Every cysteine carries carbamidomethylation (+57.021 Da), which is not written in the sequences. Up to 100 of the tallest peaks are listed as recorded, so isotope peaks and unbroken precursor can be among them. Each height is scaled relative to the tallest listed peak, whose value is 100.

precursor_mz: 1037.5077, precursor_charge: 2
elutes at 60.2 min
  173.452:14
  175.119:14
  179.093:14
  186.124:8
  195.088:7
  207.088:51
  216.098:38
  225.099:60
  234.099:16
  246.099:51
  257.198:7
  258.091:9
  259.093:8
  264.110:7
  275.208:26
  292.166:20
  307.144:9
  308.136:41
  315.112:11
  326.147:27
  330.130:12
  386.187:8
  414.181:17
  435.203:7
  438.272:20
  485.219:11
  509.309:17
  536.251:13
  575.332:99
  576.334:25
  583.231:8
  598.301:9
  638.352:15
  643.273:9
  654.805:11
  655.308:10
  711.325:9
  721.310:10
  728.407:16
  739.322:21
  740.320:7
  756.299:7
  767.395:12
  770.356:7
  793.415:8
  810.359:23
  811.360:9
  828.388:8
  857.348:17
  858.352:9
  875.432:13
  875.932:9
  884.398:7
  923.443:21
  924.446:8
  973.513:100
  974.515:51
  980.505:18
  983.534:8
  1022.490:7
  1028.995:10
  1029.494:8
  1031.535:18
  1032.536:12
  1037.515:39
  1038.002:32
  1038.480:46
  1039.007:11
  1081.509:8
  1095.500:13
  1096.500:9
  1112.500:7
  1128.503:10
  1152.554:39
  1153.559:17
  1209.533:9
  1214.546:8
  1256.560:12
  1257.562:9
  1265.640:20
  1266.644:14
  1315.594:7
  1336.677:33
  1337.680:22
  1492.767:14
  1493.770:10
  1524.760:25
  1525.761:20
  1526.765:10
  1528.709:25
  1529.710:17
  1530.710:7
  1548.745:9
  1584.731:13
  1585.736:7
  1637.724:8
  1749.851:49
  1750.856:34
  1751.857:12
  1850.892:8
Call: HSTPCGVALGNNVEEAYKK
Match probability: 99%
Could also be: nothing close
Mods: only the fixed ones
Molecular formula: C88H140N26O30S
Monoisotopic mass: 2072.9949 Da
Precursor mass error: +2.8 ppm
Intensity explained: 27%
Cleavages seen: 12 of 18
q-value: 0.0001
Protein match: Bifunctional purine biosynthesis protein PurH (purH, A0A3P1VSS4)
Observed mass: 2073.001 Da
Residues the ladder does not order: H1-S2, P4-C5, G6-V7, G10-N11, N12-V13
Annotated peaks:
ion	m/z
y2	275.208
y3	438.272
y4	509.309
y5	638.352
y6	767.395
y8	980.505
b2	225.099
b3	326.147
b5	583.231
b7	739.322
b8	810.359
b9	923.443
y2-H2O	257.198
b2-H2O	207.088
b3-H2O	308.136
b7-H2O	721.310
a7	711.325
precursor-NH3 2+	1028.995
int(PCG)	315.112
int(EEA)	330.130
int(PCGV)	414.181
int(PCGVA)	485.219
int(PCGVAL)	598.301
b7 M+1	740.320
b8 M+1	811.360
b9 M+1	924.446
precursor-NH3 2+ M+1	1029.494

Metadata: The sample analysed here came from Fusobacterium nucleatum subsp. nucleatum ATCC 23726. The study maps transcript 5' and 3' ends in Fusobacterium nucleatum and characterises FoxJ, a sigma E-dependent small RNA. Proteomics compared cells overexpressing FoxJ from a plasmid with empty-plasmid controls, by analysis of an excised SDS gel band and by label-free total proteome analysis. Sample details: strain: ATCC 23726; material: cells; genome: NZ_CP028109.1. Peptides were produced with trypsin as the protease. Precursors were fragmented using HCD; instrument: Orbitrap Fusion.